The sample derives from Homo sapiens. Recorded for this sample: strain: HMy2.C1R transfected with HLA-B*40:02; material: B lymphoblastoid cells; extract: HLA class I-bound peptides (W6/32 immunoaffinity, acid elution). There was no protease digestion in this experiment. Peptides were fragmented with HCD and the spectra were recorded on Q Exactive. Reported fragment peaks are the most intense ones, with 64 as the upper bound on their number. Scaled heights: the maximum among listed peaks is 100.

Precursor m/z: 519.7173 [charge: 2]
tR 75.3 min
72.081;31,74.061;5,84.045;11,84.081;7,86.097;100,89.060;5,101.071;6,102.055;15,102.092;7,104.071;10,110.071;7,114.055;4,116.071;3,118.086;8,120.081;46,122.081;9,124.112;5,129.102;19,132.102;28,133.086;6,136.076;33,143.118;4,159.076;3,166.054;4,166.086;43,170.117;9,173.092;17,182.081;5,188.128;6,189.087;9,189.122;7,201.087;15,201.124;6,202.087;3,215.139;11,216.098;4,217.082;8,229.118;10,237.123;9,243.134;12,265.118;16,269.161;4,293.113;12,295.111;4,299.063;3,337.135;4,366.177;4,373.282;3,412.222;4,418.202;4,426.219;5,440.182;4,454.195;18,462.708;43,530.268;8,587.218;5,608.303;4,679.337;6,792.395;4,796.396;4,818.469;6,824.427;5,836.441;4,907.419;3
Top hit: YEFM[Oxidation]SQAF (near certain, 98%)
Mods: oxidation on M4
Elemental formula: C48H63N9O15S
Theoretical neutral mass: 1037.4164 Da
Error: +3.5 ppm
Explained intensity: 27%
Bond coverage: 5 of 7
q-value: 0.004
Protein: Vacuolar protein sorting-associated protein 35 (VPS35, Q96QK1)
Position in protein: 604-611
Organism: Homo sapiens
Observed mass: 1037.420 Da
Stretches of unproven order: Y1-E2, S5-Q6
Peak assignments: 120.081 = immonium F, 166.086 = y1, 136.076 = immonium Y, 265.118 = a2, 102.055 = immonium E, 293.113 = b2, 84.045 = immonium E-18, 237.123 = y2, 101.071 = immonium Q, 587.218 = b4, 440.182 = b3